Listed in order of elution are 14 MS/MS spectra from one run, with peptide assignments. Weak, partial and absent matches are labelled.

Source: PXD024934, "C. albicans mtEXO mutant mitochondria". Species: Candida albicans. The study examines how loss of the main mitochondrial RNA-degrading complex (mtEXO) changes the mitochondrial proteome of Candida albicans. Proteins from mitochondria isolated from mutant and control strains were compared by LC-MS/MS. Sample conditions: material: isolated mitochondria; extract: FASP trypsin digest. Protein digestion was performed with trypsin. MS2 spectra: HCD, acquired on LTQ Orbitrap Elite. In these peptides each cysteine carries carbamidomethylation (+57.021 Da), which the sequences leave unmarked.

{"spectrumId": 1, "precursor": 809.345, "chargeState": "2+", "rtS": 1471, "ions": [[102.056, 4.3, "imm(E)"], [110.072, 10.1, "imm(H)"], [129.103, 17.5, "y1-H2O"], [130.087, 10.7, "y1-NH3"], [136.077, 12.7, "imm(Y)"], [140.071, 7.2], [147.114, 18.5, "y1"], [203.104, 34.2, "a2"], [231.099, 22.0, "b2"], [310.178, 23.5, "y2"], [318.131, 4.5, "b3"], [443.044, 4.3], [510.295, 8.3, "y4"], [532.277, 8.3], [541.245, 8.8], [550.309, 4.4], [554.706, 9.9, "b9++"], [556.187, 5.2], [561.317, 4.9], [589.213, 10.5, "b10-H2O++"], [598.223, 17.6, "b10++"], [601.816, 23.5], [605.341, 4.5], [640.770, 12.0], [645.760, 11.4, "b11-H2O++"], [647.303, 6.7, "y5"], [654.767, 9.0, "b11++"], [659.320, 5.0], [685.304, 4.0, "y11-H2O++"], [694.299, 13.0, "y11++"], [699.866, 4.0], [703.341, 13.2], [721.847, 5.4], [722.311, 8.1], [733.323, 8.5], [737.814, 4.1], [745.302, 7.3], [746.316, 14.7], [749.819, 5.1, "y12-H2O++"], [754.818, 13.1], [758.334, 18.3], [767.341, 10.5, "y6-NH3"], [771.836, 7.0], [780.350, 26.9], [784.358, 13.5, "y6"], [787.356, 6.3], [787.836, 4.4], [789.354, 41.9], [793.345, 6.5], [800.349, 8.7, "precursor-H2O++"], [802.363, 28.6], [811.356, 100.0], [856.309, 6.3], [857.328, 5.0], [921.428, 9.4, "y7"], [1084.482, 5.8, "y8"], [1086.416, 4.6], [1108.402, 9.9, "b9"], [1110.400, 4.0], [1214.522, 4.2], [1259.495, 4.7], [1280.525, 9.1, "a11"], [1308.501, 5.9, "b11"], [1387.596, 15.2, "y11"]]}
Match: TESSEYHHDSLYK and a sodium ion in place of a proton (+21.982 Da), position not fixed by the fragments (confidence 0.90)

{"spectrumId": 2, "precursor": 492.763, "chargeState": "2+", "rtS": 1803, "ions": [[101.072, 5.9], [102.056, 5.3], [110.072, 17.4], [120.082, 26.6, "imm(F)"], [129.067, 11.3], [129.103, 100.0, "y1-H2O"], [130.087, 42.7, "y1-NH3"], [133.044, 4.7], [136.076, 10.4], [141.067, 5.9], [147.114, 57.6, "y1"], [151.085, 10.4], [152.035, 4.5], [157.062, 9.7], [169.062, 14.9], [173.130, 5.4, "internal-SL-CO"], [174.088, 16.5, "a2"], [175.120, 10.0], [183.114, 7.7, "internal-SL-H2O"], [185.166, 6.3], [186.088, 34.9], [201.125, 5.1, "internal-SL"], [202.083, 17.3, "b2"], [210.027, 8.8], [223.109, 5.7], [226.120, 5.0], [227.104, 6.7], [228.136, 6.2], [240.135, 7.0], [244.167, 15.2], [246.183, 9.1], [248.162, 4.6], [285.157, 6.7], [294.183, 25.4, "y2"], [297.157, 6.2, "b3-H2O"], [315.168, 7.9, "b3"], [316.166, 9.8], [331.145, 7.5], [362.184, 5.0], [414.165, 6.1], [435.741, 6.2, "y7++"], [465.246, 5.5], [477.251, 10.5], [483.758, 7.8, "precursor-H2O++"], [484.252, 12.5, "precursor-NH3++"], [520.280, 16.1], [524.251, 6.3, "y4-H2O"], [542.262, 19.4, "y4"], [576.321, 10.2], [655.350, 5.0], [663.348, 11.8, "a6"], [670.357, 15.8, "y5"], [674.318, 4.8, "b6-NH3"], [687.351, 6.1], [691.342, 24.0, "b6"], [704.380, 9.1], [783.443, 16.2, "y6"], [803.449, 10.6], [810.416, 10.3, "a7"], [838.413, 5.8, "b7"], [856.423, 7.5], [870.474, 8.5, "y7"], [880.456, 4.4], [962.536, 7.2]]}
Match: NSLKPEFK, carrying a sodium ion in place of a proton (+21.982 Da) at an undetermined site (confidence 0.90)

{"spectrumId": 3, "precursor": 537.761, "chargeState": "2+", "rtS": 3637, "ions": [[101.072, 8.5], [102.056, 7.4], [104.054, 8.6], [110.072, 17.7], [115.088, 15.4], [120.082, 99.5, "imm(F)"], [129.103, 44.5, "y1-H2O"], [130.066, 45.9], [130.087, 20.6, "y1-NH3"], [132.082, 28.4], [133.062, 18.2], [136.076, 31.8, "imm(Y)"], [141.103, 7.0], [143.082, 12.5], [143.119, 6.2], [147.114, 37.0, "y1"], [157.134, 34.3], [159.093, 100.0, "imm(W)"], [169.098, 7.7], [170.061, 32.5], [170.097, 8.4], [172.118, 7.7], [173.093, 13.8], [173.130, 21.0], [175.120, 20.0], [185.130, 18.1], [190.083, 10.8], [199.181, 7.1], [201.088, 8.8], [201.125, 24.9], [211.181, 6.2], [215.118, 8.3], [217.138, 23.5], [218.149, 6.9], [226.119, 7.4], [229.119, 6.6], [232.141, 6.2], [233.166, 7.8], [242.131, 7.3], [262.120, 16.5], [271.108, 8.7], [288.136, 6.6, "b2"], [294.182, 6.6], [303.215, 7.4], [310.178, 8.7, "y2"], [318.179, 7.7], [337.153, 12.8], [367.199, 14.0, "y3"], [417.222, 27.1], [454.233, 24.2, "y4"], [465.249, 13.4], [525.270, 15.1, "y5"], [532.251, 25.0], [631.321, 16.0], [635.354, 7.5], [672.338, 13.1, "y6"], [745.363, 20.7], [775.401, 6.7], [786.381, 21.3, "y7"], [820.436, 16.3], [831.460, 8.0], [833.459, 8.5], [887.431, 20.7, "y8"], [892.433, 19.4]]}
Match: WTNFASGYK selected as M+1 (confidence 0.99)
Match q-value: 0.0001

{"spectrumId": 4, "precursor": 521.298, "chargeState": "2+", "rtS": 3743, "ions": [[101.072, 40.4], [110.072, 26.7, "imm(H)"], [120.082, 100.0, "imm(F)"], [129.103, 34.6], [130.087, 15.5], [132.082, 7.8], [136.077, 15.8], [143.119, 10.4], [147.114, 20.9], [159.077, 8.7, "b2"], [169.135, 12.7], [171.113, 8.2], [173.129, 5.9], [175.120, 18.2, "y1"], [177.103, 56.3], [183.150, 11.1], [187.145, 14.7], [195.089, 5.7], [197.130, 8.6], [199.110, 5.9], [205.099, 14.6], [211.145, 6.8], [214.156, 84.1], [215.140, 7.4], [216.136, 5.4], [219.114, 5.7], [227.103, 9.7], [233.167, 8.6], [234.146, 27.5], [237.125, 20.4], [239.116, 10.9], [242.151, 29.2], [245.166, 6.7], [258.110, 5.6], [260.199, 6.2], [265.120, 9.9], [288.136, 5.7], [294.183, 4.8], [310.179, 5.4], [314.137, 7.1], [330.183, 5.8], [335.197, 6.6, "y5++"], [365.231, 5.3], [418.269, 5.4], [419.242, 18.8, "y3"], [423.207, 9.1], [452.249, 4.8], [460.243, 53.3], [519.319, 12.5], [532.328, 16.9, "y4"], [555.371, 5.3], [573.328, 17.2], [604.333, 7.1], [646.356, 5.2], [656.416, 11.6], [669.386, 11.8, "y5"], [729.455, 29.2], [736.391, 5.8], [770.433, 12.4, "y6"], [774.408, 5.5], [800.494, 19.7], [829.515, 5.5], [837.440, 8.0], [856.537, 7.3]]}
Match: TGLTHLPFR (confidence 0.90)
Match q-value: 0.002

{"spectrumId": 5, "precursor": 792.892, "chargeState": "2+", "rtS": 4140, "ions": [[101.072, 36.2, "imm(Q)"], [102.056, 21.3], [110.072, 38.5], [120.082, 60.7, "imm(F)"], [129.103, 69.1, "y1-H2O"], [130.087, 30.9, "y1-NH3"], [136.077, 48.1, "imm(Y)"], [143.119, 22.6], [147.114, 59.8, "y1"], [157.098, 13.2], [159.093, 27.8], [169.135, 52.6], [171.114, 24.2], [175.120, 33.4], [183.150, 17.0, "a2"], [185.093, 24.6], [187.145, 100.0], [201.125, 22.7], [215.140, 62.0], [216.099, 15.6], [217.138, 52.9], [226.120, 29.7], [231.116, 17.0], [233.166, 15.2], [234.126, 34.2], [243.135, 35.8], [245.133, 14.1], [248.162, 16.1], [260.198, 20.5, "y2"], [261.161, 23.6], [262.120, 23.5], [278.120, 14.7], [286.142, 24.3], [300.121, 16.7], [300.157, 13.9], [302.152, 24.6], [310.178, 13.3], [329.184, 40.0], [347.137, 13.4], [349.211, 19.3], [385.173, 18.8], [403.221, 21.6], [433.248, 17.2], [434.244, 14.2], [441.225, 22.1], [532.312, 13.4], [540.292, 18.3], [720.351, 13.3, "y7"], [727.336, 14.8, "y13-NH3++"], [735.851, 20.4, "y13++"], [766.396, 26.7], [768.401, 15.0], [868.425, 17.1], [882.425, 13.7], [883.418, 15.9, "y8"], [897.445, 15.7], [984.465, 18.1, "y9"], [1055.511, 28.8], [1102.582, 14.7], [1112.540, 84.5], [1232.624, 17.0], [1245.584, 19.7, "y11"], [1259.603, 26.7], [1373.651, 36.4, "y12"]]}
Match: LPQNFTYDNSGSLK selected as M+1 (confidence 0.99)
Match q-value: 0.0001

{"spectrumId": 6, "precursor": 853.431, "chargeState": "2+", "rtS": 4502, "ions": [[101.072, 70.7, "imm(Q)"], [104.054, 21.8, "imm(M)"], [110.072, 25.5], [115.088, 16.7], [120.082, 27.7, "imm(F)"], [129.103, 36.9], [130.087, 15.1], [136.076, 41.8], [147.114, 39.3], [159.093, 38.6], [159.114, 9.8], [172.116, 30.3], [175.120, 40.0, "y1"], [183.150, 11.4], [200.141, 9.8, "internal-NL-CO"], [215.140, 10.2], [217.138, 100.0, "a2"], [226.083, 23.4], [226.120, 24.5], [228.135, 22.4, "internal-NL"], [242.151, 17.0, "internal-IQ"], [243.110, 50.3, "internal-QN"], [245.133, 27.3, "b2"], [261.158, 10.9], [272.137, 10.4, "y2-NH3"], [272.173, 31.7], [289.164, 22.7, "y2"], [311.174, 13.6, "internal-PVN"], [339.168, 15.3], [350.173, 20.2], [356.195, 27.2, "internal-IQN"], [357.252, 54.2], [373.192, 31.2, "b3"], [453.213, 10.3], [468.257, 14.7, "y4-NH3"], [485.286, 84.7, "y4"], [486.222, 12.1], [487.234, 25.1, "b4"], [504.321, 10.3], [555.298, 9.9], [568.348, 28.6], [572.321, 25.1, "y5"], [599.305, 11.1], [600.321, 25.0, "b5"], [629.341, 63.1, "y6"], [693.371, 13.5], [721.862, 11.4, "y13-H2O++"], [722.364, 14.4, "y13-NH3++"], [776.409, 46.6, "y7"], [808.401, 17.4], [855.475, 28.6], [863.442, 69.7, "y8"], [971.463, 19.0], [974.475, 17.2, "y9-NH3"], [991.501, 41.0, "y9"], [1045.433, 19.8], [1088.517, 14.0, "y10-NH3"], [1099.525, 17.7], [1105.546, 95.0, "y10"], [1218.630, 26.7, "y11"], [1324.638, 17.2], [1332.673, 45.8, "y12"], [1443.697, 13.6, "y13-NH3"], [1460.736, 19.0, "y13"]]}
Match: MIQNLNQSFGSPVNR selected as M+1 (confidence 0.99)
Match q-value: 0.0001

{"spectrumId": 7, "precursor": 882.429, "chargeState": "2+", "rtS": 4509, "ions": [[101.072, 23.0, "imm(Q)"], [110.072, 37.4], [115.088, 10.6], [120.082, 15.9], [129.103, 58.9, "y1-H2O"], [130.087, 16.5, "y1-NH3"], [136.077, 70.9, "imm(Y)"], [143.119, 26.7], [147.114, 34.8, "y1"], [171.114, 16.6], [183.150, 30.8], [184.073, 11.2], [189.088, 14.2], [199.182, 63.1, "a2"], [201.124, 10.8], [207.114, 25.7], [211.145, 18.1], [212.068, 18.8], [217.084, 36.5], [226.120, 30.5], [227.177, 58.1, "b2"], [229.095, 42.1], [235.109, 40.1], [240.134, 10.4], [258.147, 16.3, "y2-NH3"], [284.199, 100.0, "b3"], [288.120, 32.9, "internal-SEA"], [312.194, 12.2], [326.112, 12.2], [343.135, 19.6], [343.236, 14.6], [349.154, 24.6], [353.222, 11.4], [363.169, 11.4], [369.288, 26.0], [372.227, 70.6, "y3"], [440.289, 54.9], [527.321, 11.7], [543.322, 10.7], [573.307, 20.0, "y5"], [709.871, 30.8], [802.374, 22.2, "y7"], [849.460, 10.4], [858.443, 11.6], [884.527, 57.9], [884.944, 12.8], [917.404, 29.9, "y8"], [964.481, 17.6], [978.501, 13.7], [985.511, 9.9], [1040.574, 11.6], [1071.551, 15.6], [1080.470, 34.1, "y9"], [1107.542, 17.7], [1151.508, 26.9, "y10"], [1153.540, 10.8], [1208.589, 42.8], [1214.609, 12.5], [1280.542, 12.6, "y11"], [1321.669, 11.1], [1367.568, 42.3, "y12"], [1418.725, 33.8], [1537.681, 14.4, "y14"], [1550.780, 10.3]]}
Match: ILGISEAYN[+0.9840]NDSNPQK (confidence 0.95)
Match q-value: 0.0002

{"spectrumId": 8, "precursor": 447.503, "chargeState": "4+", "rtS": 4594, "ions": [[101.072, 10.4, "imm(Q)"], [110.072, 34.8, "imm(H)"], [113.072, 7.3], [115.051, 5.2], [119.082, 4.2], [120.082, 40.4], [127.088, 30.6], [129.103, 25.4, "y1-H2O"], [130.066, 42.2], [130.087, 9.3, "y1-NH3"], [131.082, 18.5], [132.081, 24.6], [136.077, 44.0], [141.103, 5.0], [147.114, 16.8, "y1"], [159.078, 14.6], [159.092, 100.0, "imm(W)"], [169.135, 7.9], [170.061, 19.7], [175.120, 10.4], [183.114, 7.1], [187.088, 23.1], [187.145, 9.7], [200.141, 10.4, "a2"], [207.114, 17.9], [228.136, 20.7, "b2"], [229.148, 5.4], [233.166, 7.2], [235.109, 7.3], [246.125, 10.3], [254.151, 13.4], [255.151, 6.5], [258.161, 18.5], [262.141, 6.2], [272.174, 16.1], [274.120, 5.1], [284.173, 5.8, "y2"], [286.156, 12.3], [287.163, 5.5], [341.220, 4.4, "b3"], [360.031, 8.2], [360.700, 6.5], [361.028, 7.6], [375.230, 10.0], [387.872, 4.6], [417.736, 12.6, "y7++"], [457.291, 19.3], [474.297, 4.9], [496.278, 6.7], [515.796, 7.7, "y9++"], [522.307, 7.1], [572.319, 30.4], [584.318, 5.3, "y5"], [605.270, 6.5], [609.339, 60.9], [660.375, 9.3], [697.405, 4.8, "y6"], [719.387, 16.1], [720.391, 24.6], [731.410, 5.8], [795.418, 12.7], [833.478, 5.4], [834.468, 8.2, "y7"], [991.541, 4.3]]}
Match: INLWTQPVHLSNVHK selected as M+1 (confidence 0.98)
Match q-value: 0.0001

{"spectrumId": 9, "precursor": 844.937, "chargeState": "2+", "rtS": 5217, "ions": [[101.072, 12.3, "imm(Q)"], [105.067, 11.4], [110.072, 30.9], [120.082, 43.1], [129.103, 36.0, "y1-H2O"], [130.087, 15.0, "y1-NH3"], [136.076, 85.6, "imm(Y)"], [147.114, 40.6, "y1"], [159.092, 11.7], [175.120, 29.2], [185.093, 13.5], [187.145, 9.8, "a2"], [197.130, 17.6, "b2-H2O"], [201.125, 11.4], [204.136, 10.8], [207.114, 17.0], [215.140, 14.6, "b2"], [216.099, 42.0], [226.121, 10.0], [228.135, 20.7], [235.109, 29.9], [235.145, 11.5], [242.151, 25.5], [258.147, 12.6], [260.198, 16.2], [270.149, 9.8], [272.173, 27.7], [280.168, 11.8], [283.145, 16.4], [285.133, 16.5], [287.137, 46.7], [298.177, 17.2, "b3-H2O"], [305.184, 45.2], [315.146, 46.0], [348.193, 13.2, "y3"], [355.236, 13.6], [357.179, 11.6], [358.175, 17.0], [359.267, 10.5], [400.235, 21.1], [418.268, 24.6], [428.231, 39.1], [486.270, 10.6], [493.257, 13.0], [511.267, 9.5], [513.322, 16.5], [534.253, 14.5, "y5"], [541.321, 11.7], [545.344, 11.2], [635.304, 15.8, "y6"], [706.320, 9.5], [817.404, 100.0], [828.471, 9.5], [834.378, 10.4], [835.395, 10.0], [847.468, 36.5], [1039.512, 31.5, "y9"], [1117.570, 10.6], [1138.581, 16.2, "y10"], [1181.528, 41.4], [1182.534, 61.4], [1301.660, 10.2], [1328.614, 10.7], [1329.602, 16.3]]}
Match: LTTAYVYQLTGESNK selected as M+1 (confidence 0.99)
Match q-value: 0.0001

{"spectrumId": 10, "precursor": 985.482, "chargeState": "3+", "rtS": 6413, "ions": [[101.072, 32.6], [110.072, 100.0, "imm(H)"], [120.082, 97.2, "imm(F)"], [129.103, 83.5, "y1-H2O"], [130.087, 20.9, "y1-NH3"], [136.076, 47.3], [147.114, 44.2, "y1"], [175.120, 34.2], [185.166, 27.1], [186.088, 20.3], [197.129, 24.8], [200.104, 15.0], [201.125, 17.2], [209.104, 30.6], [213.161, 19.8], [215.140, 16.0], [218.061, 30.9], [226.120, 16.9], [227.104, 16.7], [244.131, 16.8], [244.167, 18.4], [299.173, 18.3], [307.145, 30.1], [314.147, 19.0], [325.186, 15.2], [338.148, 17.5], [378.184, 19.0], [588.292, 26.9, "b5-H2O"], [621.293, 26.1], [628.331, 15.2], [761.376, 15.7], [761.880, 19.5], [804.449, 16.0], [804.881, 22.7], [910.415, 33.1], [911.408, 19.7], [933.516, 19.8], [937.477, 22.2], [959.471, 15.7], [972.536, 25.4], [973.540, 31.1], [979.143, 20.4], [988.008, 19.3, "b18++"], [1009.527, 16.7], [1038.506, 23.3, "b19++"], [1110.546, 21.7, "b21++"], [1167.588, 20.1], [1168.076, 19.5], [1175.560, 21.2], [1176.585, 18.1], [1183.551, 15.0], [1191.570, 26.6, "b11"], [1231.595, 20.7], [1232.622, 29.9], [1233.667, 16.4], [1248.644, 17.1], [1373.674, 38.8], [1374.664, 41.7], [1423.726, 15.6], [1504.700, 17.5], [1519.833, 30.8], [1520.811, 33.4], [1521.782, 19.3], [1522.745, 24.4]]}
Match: MIM[+15.9949]TLGGRVSEELHFASVTSGAHDDFK selected as M+3 (confidence 0.25) or FTDKEIDETKLEESIHEEYLESIR selected as M+1 (confidence 0.10)
Another sequence also explains some of the peaks.

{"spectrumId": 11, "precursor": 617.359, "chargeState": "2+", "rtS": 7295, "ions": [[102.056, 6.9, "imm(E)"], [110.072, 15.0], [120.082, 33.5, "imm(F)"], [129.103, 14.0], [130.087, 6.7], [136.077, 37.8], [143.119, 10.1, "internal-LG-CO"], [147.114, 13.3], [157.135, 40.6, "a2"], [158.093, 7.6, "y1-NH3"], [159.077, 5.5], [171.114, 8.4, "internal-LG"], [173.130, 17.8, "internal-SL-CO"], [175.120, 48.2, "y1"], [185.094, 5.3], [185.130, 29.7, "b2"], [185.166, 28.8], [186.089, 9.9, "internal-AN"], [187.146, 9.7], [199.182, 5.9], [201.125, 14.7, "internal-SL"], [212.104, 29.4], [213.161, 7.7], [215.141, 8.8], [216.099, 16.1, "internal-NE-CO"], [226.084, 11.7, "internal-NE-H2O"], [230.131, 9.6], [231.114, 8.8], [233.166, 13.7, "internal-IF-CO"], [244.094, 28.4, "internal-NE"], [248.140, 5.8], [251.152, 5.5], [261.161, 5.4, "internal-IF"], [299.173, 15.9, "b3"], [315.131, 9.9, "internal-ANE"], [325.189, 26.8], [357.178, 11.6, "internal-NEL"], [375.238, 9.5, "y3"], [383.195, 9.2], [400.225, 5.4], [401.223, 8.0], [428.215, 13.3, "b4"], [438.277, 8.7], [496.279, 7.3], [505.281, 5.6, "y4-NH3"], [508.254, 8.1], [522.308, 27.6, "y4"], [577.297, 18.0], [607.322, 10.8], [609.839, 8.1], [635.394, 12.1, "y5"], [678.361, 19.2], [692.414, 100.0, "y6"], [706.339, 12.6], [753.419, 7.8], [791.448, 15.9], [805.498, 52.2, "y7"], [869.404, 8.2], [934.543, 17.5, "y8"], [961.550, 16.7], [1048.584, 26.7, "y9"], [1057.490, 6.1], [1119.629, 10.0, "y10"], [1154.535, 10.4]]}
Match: LANELGIFSLR selected as M+1 (confidence 0.99)
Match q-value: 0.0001

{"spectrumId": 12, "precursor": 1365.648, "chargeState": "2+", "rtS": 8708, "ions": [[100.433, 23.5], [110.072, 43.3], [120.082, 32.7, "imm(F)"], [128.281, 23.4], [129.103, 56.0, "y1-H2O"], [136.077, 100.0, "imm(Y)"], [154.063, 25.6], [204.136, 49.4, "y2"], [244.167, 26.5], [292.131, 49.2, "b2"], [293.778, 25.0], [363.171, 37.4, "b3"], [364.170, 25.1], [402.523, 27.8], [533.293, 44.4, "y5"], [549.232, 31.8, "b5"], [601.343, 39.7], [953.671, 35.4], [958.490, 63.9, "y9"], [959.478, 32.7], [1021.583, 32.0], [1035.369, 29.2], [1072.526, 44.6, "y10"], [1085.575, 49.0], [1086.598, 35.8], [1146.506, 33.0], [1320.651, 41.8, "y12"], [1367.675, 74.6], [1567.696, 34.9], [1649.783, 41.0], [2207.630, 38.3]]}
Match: YQAADICTQIMNTFNPNDVESIGK selected as M+1 (confidence 0.80) or YQAADICTQIMN[+0.9840]TFNPNDVESIGK (confidence 0.05)
The 1 Da shift has two readings: isotope or deamidation.

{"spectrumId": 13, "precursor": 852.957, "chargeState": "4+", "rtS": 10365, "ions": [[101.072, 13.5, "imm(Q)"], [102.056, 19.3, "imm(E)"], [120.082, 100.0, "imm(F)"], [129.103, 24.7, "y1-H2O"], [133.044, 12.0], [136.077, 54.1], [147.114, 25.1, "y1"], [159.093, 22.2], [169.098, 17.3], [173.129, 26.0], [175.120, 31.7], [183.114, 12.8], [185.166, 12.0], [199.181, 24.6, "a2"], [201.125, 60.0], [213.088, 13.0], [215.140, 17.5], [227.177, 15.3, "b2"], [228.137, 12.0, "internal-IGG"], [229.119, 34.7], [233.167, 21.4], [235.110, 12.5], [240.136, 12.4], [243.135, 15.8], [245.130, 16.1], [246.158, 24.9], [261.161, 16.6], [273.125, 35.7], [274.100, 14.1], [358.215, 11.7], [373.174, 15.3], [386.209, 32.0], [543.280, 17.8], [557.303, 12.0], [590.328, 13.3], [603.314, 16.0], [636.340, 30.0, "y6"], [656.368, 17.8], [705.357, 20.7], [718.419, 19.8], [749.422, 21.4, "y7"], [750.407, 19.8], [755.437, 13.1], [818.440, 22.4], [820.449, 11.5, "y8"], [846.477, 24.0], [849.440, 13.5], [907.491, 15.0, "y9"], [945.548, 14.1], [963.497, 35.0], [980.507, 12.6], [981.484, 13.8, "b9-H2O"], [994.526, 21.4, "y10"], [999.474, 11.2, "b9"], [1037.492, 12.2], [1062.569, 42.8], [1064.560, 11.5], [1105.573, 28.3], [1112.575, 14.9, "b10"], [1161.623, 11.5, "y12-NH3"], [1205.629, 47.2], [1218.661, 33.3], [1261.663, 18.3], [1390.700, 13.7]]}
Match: LLDAQEQNSLIEEDIFIAVSALSSAIGGDFIK selected as M+2 (confidence 0.90)
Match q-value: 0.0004

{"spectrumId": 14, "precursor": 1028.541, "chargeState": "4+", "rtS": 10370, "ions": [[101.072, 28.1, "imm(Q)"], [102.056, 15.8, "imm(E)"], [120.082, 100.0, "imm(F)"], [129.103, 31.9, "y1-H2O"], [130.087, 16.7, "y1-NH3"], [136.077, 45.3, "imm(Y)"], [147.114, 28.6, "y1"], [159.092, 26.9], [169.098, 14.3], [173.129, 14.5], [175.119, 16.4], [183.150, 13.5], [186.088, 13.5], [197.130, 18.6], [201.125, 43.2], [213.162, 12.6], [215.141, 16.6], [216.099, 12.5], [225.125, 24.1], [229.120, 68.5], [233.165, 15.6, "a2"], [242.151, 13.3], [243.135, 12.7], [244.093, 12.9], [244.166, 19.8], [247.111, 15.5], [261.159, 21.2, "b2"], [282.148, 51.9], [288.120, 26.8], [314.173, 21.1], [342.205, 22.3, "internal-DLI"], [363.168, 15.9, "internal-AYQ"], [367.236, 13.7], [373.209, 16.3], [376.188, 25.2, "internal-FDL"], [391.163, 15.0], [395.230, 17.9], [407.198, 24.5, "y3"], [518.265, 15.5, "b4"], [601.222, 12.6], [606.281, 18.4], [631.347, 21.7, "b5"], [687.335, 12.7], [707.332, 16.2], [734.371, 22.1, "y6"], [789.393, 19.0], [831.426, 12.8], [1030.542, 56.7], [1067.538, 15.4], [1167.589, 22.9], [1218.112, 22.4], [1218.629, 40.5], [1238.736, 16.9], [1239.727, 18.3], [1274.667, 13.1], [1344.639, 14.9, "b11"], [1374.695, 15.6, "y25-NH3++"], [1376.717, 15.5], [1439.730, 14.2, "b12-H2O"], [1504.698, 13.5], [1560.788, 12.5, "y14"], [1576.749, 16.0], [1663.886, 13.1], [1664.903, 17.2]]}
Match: LFQELINQNEDLIAYQAAFDLVNAASQELLDLVMEK selected as M+2 (confidence 0.45) or LFQELINQNEDLIAYQAAFDLVNAASQ[+0.9840]ELLDLVMEK selected as M+1 (confidence 0.10)
The 1 Da shift has two readings: isotope or deamidation.